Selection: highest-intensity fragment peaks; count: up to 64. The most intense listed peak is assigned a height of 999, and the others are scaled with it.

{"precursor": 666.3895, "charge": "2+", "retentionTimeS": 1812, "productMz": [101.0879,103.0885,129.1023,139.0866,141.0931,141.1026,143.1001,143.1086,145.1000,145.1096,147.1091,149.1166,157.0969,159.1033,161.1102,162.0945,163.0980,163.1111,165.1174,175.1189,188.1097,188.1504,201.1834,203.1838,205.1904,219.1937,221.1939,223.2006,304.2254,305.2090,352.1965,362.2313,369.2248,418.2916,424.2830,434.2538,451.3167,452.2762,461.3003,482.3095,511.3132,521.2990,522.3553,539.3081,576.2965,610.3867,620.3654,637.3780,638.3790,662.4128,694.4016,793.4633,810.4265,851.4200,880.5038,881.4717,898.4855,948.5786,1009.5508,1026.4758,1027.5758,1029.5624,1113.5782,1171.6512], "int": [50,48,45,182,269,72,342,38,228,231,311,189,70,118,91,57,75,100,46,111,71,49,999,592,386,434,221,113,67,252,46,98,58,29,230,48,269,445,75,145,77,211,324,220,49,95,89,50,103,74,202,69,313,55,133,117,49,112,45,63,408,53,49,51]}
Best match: (itraq8)-FSVGDAK(itraq8), secure
Formula: C46[13C]14H98N14[15N]2O17
Theoretical neutral mass: 1330.7706 Da
Precursor mass error: -4.6 ppm
Share of listed intensity explained: 31%
Identified fragments:
m/z 451.3167: y1
m/z 522.3553: y2
m/z 637.3780: y3
m/z 694.4016: y4
m/z 793.4633: y5
m/z 880.5038: y6
m/z 452.2762: b1
m/z 539.3081: b2
m/z 638.3790: b3
m/z 810.4265: b5
m/z 881.4717: b6
m/z 521.2990: b2-18
m/z 620.3654: b3-18
m/z 424.2830: a1
m/z 511.3132: a2
m/z 610.3867: a3
m/z 305.2090: tag ion

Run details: organism=Homo sapiens. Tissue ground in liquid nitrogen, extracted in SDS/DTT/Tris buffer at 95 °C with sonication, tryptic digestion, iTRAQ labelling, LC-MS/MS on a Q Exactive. Experimental condition: material: uterosacral ligament connective tissue. Protein digestion was performed with trypsin. Acquired on Q Exactive.